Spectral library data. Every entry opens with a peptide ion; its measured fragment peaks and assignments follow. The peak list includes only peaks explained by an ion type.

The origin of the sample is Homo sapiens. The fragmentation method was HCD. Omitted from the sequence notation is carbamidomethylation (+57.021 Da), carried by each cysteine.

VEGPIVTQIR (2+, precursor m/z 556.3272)
```
m/z = 155.081, h = 19.2, label = internal GP
m/z = 175.118, h = 18.3, label = y1+
m/z = 183.148, h = 10.5, label = internal PI-CO
m/z = 201.123, h = 40.0, label = a2+
m/z = 211.144, h = 6.0, label = internal PI
m/z = 229.117, h = 26.8, label = b2+
m/z = 242.149, h = 5.5, label = internal QI
m/z = 268.164, h = 12.9, label = internal GPI
m/z = 286.139, h = 6.8, label = b3+
m/z = 288.202, h = 4.6, label = y2+
m/z = 367.233, h = 5.3, label = internal GPIV
m/z = 413.760, h = 15.4, label = y7++
m/z = 416.261, h = 6.7, label = y3+
m/z = 442.272, h = 11.9, label = y8++
m/z = 500.283, h = 10.7, label = y4-NH3+
m/z = 517.308, h = 63.7, label = y4+
m/z = 616.375, h = 84.5, label = y5+
m/z = 729.460, h = 25.7, label = y6+
m/z = 826.512, h = 21.5, label = y7+
m/z = 883.533, h = 100.0, label = y8+
m/z = 994.569, h = 5.8, label = y9-H2O+
m/z = 1012.572, h = 15.5, label = y9+
```
ID confidence: firm, 99%

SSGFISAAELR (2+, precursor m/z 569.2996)
```
m/z = 120.081, h = 30.9, label = F immonium
m/z = 147.077, h = 7.2, label = a2+
m/z = 157.061, h = 10.0, label = b2-H2O+
m/z = 158.093, h = 3.8, label = y1-NH3+
m/z = 175.072, h = 11.0, label = b2+
m/z = 175.120, h = 12.5, label = y1+
m/z = 177.103, h = 15.1, label = internal GF-CO
m/z = 201.087, h = 2.2, label = internal AE
m/z = 201.124, h = 3.2, label = internal IS
m/z = 205.097, h = 4.2, label = internal GF
m/z = 214.083, h = 26.8, label = b3-H2O+
m/z = 232.093, h = 16.4, label = b3+
m/z = 271.176, h = 5.3, label = y2-NH3+
m/z = 274.118, h = 2.4, label = internal SGF-H2O
m/z = 288.203, h = 37.1, label = y2+
m/z = 292.129, h = 5.1, label = internal SGF
m/z = 351.167, h = 31.2, label = a4+
m/z = 359.158, h = 4.4, label = internal SAAE
m/z = 361.151, h = 4.4, label = b4-H2O+
m/z = 379.162, h = 11.2, label = b4+
m/z = 417.247, h = 4.7, label = y3+
m/z = 488.284, h = 12.7, label = y4+
m/z = 559.321, h = 19.9, label = y5+
m/z = 646.353, h = 100.0, label = y6+
m/z = 741.427, h = 2.9, label = y7-H2O+
m/z = 759.437, h = 53.8, label = y7+
m/z = 906.504, h = 4.9, label = y8+
m/z = 963.527, h = 10.7, label = y9+
```
ID confidence: firm, 99%

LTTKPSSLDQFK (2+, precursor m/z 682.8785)
```
m/z = 120.081, h = 8.6, label = F immonium
m/z = 129.103, h = 55.1, label = y1-H2O+
m/z = 147.114, h = 7.8, label = y1+
m/z = 185.093, h = 2.6, label = internal PS
m/z = 187.145, h = 7.0, label = a2+
m/z = 197.129, h = 6.6, label = b2-H2O+
m/z = 212.141, h = 16.2, label = internal TK-H2O
m/z = 215.140, h = 5.1, label = b2+
m/z = 230.150, h = 31.8, label = internal TK
m/z = 294.181, h = 7.2, label = y2+
m/z = 298.177, h = 13.9, label = b3-H2O+
m/z = 404.230, h = 5.0, label = y3-H2O+
m/z = 405.216, h = 6.0, label = y3-NH3+
m/z = 422.243, h = 7.3, label = y3+
m/z = 461.241, h = 2.5, label = y8++
m/z = 525.284, h = 6.8, label = y9++
m/z = 537.271, h = 4.6, label = y4+
m/z = 626.335, h = 4.9, label = y11++
m/z = 673.873, h = 9.9, label = precursor-H2O++
m/z = 737.386, h = 4.7, label = y6+
m/z = 824.418, h = 5.6, label = y7+
m/z = 904.450, h = 5.2, label = y8-NH3+
m/z = 921.471, h = 100.0, label = y8+
m/z = 943.514, h = 4.6, label = b9+
m/z = 1049.566, h = 6.7, label = y9+
m/z = 1150.616, h = 7.1, label = y10+
```
ID confidence: firm, 99%

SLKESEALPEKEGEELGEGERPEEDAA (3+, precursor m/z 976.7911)
```
m/z = 173.128, h = 53.6, label = a2+
m/z = 201.124, h = 16.0, label = b2+
m/z = 227.103, h = 16.4, label = internal PE
m/z = 288.119, h = 16.2, label = internal SEA
m/z = 329.218, h = 15.8, label = b3+
m/z = 355.197, h = 25.3, label = internal PEK
m/z = 440.251, h = 15.3, label = b4-H2O+
m/z = 458.260, h = 33.8, label = b4+
m/z = 670.303, h = 16.7, label = internal PEKEGE
m/z = 745.373, h = 21.5, label = b7+
m/z = 858.455, h = 44.6, label = b8+
m/z = 973.420, h = 37.1, label = y9+
m/z = 1026.952, h = 18.8, label = y19-H2O++
m/z = 1035.958, h = 100.0, label = y19++
m/z = 1092.501, h = 25.5, label = y20++
m/z = 1102.465, h = 19.1, label = y10+
m/z = 1128.022, h = 17.7, label = y21++
m/z = 1149.556, h = 18.2, label = b21++
m/z = 1159.486, h = 93.0, label = y11+
m/z = 1192.539, h = 19.6, label = y22++
m/z = 1236.058, h = 39.9, label = y23++
m/z = 1272.569, h = 43.1, label = y12+
m/z = 1300.575, h = 43.0, label = y24++
m/z = 1364.632, h = 17.3, label = y25++
m/z = 1401.612, h = 24.0, label = y13+
m/z = 1587.672, h = 42.3, label = y15+
m/z = 1716.721, h = 31.2, label = y16+
```
ID confidence: firm, 99%

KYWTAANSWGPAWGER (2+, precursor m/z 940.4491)
```
m/z = 136.076, h = 62.5, label = Y immonium
m/z = 159.092, h = 30.5, label = W immonium
m/z = 175.119, h = 38.0, label = y1+
m/z = 274.155, h = 18.4, label = b2-H2O+
m/z = 292.165, h = 24.7, label = b2+
m/z = 322.156, h = 37.5, label = internal YW-CO
m/z = 350.149, h = 34.3, label = internal YW
m/z = 361.185, h = 33.3, label = y3+
m/z = 478.247, h = 28.8, label = b3+
m/z = 547.265, h = 28.7, label = y4+
m/z = 650.331, h = 20.9, label = b5+
m/z = 715.354, h = 61.3, label = y6+
m/z = 721.369, h = 22.1, label = b6+
m/z = 772.375, h = 100.0, label = y7+
m/z = 922.444, h = 20.6, label = b8+
m/z = 931.443, h = 23.5, label = precursor-H2O++
m/z = 931.942, h = 38.2, label = precursor-NH3++
m/z = 932.446, h = 50.3, label = precursor-NH3++ 13C
m/z = 958.451, h = 58.5, label = y8+
m/z = 1045.484, h = 57.3, label = y9+
m/z = 1090.517, h = 22.4, label = b9-H2O+
m/z = 1159.532, h = 75.7, label = y10+
m/z = 1230.565, h = 84.2, label = y11+
m/z = 1301.602, h = 72.8, label = y12+
m/z = 1402.655, h = 79.3, label = y13+
m/z = 1588.727, h = 55.7, label = y14+
```
ID confidence: firm, 99%